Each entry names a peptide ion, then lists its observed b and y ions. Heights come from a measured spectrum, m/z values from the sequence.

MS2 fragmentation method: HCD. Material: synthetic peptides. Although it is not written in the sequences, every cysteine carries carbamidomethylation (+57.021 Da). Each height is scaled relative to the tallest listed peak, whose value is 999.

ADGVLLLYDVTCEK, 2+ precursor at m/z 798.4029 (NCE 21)
Mz: 1449.6930 | abundance: 11 | annotation: b13
Mz: 1409.7345 | abundance: 13 | annotation: y12
Mz: 1352.7130 | abundance: 9 | annotation: y11
Mz: 1253.6447 | abundance: 432 | annotation: y10
Mz: 1160.6198 | abundance: 57 | annotation: b11
Mz: 1140.5605 | abundance: 581 | annotation: y9
Mz: 1059.5721 | abundance: 75 | annotation: b10
Mz: 1027.4764 | abundance: 820 | annotation: y8
Mz: 960.5037 | abundance: 51 | annotation: b9
Mz: 914.3924 | abundance: 999 | annotation: y7
Mz: 845.4767 | abundance: 137 | annotation: b8
Mz: 751.3291 | abundance: 331 | annotation: y6
Mz: 705.3708 | abundance: 24 | annotation: y12(2+)
Mz: 682.4134 | abundance: 445 | annotation: b7
Mz: 676.8602 | abundance: 10 | annotation: y11(2+)
Mz: 636.3021 | abundance: 90 | annotation: y5
Mz: 627.3259 | abundance: 58 | annotation: y10(2+)
Mz: 570.7839 | abundance: 5 | annotation: y9(2+)
Mz: 569.3293 | abundance: 497 | annotation: b6
Mz: 537.2337 | abundance: 197 | annotation: y4
Mz: 514.2419 | abundance: 3 | annotation: y8(2+)
Mz: 456.2453 | abundance: 334 | annotation: b5
Mz: 436.1860 | abundance: 176 | annotation: y3
Mz: 343.1612 | abundance: 312 | annotation: b4
Mz: 276.1554 | abundance: 30 | annotation: y2
Mz: 244.0928 | abundance: 71 | annotation: b3
Mz: 187.0713 | abundance: 10 | annotation: b2
Mz: 147.1128 | abundance: 31 | annotation: y1

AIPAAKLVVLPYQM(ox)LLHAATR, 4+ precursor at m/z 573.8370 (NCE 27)
Mz: 976.6553 | abundance: 25 | annotation: b10
Mz: 870.9951 | abundance: 25 | annotation: y15(2+)
Mz: 863.5713 | abundance: 77 | annotation: b9
Mz: 814.4531 | abundance: 21 | annotation: y14(2+)
Mz: 764.9189 | abundance: 63 | annotation: y13(2+)
Mz: 764.5029 | abundance: 47 | annotation: b8
Mz: 715.3846 | abundance: 122 | annotation: y12(2+)
Mz: 703.4065 | abundance: 613 | annotation: y19(3+)
Mz: 671.0555 | abundance: 27 | annotation: y18(3+)
Mz: 668.3839 | abundance: 27 | annotation: y6
Mz: 658.8427 | abundance: 999 | annotation: y11(2+)
Mz: 647.3765 | abundance: 41 | annotation: y17(3+)
Mz: 610.3162 | abundance: 91 | annotation: y10(2+)
Mz: 555.2997 | abundance: 64 | annotation: y5
Mz: 528.7845 | abundance: 63 | annotation: y9(2+)
Mz: 477.2589 | abundance: 67 | annotation: y12(3+)
Mz: 439.5642 | abundance: 408 | annotation: y11(3+)
Mz: 418.2408 | abundance: 38 | annotation: y4
Mz: 278.1535 | abundance: 20 | annotation: y5(2+)
Mz: 185.1284 | abundance: 125 | annotation: b2

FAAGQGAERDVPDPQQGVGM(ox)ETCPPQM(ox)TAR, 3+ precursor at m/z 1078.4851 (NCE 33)
Mz: 1724.7987 | abundance: 24 | annotation: b17
Mz: 1667.7772 | abundance: 53 | annotation: b16
Mz: 1566.6709 | abundance: 66 | annotation: y14
Mz: 1539.7186 | abundance: 90 | annotation: b15
Mz: 1509.6494 | abundance: 28 | annotation: y13
Mz: 1410.5811 | abundance: 171 | annotation: y12
Mz: 1314.6073 | abundance: 769 | annotation: b13
Mz: 1251.5621 | abundance: 31 | annotation: y22(2+)
Mz: 1206.5242 | abundance: 102 | annotation: y10
Mz: 1199.5803 | abundance: 31 | annotation: b12
Mz: 1102.5276 | abundance: 555 | annotation: b11
Mz: 1077.4816 | abundance: 170 | annotation: y9
Mz: 1066.4639 | abundance: 45 | annotation: y19(2+)
Mz: 1014.4656 | abundance: 86 | annotation: b20(2+)
Mz: 1003.4592 | abundance: 325 | annotation: b10
Mz: 976.4339 | abundance: 223 | annotation: y8
Mz: 960.4241 | abundance: 112 | annotation: y17(2+)
Mz: 912.4372 | abundance: 163 | annotation: b18(2+)
Mz: 911.8976 | abundance: 19 | annotation: y16(2+)
Mz: 888.4323 | abundance: 47 | annotation: b9
Mz: 862.9030 | abundance: 70 | annotation: b17(2+)
Mz: 834.3923 | abundance: 15 | annotation: b16(2+)
Mz: 816.4033 | abundance: 999 | annotation: y7
Mz: 770.3630 | abundance: 32 | annotation: b15(2+)
Mz: 719.3505 | abundance: 177 | annotation: y6
Mz: 706.3337 | abundance: 25 | annotation: b14(2+)
Mz: 657.8073 | abundance: 30 | annotation: b13(2+)
Mz: 622.2977 | abundance: 43 | annotation: y5
Mz: 502.2332 | abundance: 26 | annotation: b10(2+)
Mz: 494.2391 | abundance: 93 | annotation: y4
Mz: 488.7206 | abundance: 31 | annotation: y8(2+)
Mz: 475.2299 | abundance: 47 | annotation: b5
Mz: 408.7053 | abundance: 410 | annotation: y7(2+)
Mz: 360.1789 | abundance: 66 | annotation: y6(2+)
Mz: 347.2037 | abundance: 83 | annotation: y3
Mz: 290.1499 | abundance: 59 | annotation: b3
Mz: 246.1561 | abundance: 84 | annotation: y2
Mz: 219.1128 | abundance: 184 | annotation: b2
Mz: 175.1190 | abundance: 95 | annotation: y1

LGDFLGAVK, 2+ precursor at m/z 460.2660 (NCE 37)
Mz: 806.4407 | abundance: 999 | annotation: y8
Mz: 749.4192 | abundance: 439 | annotation: y7
Mz: 634.3923 | abundance: 531 | annotation: y6
Mz: 487.3239 | abundance: 602 | annotation: y5
Mz: 433.2082 | abundance: 265 | annotation: b4
Mz: 374.2398 | abundance: 961 | annotation: y4
Mz: 317.2183 | abundance: 257 | annotation: y3
Mz: 286.1397 | abundance: 413 | annotation: b3
Mz: 246.1812 | abundance: 540 | annotation: y2
Mz: 244.1656 | abundance: 107 | annotation: y5(2+)
Mz: 171.1128 | abundance: 578 | annotation: b2
Mz: 147.1128 | abundance: 988 | annotation: y1